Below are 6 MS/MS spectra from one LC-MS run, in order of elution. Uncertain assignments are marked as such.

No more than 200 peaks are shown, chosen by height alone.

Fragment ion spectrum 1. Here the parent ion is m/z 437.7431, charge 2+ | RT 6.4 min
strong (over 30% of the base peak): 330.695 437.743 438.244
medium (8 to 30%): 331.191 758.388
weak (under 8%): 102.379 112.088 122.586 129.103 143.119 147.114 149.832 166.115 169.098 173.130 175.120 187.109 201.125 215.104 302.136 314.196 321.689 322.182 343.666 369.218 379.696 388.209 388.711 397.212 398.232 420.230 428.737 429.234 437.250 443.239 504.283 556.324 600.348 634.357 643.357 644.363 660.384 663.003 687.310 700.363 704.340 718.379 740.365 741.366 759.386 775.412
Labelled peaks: imm(R-17) = 112.088; internal SL-28 = 173.130; y1 = 175.120; a2 = 187.109; internal SL = 201.125; b2 = 215.104; b3 = 302.136; y2-17 = 314.196; y5-18^2 = 321.689; y5-17^2 = 322.182; y5^2 = 330.695; y6-17^2 = 379.696; y6^2 = 388.209; y6^2 13C = 388.711; b4-18 = 397.212; p-18^2 = 428.737; p^2 = 437.743; p^2 13C = 438.244; y3-17 = 443.239; y4-17 = 556.324; y5-17 = 643.357; y5-17 13C = 644.363; y5 = 660.384; b6 = 700.363; y6-17 = 758.388; y6-17 13C = 759.386; y6 = 775.412
Call: VDSLERR
Conf.: 0.55
Other contenders: -

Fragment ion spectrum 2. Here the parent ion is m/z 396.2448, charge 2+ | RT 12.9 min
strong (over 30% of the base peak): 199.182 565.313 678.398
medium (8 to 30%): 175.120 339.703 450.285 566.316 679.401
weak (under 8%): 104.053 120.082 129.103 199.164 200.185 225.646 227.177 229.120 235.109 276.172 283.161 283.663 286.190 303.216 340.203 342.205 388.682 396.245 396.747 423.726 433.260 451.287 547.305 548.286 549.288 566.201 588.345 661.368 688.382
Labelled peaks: imm(F) = 120.082; y1 = 175.120; a2 = 199.182; a2 13C = 200.185; b2 = 227.177; internal FS = 235.109; y5^2 = 283.161; y5^2 13C = 283.663; y6^2 = 339.703; y6^2 13C = 340.203; p^2 = 396.245; p^2 13C = 396.747; y5-18 = 547.305; y5-17 = 548.286; y5-17 13C = 549.288; y5 = 565.313; y5 13C = 566.316; y6-17 = 661.368; y6 = 678.398; y6 13C = 679.401
Call: LLVFSGR
Conf.: 0.55
Other contenders: -

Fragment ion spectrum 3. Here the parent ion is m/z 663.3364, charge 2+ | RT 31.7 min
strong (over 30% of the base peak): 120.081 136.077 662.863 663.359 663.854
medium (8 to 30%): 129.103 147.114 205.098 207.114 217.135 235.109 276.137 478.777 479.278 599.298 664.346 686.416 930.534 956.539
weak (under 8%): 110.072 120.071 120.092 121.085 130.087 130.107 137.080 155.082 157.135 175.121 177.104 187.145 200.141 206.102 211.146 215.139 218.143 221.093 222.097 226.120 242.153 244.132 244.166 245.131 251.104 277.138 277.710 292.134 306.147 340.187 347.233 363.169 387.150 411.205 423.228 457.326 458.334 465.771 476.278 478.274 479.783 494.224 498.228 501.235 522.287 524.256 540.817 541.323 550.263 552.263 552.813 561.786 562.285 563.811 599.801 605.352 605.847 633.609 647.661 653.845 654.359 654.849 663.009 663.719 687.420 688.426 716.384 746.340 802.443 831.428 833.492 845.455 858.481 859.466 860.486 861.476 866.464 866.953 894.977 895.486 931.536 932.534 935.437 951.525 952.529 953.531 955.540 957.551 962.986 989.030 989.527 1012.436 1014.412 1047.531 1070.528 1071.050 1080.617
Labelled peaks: no ion series assigned
Call: no reliable match

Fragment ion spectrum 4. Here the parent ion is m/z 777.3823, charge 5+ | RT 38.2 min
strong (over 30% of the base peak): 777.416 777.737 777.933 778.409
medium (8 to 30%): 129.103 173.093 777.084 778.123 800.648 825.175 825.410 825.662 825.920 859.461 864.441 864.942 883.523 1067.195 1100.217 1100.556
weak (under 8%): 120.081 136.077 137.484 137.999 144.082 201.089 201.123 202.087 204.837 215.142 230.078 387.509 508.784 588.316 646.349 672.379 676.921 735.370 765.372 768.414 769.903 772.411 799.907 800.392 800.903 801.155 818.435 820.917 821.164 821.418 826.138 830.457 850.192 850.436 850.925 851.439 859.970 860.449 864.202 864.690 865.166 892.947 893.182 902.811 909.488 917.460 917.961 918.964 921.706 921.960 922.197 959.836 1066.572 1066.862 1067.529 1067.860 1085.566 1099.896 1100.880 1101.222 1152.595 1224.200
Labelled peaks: imm(F) = 120.081; imm(Y) = 136.077; a2 = 173.093; b2 = 201.089; y13^2 = 799.907; y14^2 = 850.436; y7-18 = 883.523; y15^2 = 918.964; y26^3 = 1066.862; y26^3 13C = 1067.195; y26^3 13C2 = 1067.529; y26^3 13C3 = 1067.860; y27^3 = 1099.896
Call: AENDGVVDEQSNARWYIVHTYSGFENRVEQTLR
Conf.: 0.60
Other contenders: -

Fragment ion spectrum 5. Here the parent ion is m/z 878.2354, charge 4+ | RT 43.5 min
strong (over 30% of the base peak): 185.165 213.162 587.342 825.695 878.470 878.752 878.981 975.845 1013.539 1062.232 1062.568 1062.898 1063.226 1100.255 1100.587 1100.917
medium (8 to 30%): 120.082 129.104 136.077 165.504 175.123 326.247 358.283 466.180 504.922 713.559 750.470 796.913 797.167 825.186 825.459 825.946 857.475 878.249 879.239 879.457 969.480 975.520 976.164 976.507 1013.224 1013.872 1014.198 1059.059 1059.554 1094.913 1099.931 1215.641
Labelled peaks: imm(F) = 120.082; y1 = 175.123; a2 = 185.165; b2 = 213.162; b3 = 326.247; y5 = 587.342; y28^3 = 975.520; y29^3 = 1013.224; y21^2 = 1059.059; y21^2 13C = 1059.554; y30^3 = 1062.232; y30^3 13C = 1062.568; y30^3 13C2 = 1062.898; y30^3 13C3 = 1063.226; y31^3 = 1099.931; y24^2 = 1215.641
Call: VILFIDELHTIVGAGKTEGSMDAGNLLKPMLAR
Conf.: 0.60
Other contenders: -

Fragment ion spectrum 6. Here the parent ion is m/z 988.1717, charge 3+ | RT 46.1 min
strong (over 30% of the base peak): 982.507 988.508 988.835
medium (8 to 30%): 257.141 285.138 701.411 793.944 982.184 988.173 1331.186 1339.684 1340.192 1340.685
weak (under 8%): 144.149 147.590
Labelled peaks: a2 = 257.141; b2 = 285.138; y6 = 701.411; y14^2 = 793.944; p-17^3 = 982.507; p^3 = 988.173; y24-17^2 = 1331.186; y24^2 = 1339.684; y24^2 13C = 1340.192; y24^2 13C2 = 1340.685
Call: HFTNGYDVIDVDGVRLTFPDGWGLLR
Conf.: 0.60
Other contenders: -

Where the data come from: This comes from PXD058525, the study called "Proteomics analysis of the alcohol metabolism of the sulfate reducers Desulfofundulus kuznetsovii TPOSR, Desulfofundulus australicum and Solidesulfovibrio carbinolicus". Label-free proteomics of sulfate-reducing bacteria grown on different alcohols as electron donors, with lactate as a non-alcohol control, to identify the alcohol dehydrogenases and aldehyde oxidoreductases used. Desulfofundulus kuznetsovii TPOSR was grown on methanol, ethanol, propanediols, butanol, pentanol and heptanol, with and without cobalt and vitamin B12. Desulfofundulus australicum and Solidesulfovibrio carbinolicus were grown on methanol, ethanol and lactate, in biological triplicates. Sample conditions: material: cells; genotype: wild type; treatment: electron donor: ethanol; dose: 20 mM; medium: sulfate basal medium with cobalt and vitamin B12; time: mid-exponential phase. The proteins underwent trypsin digestion. The instrument was Orbitrap Exploris 480, and the fragmentation method was HCD.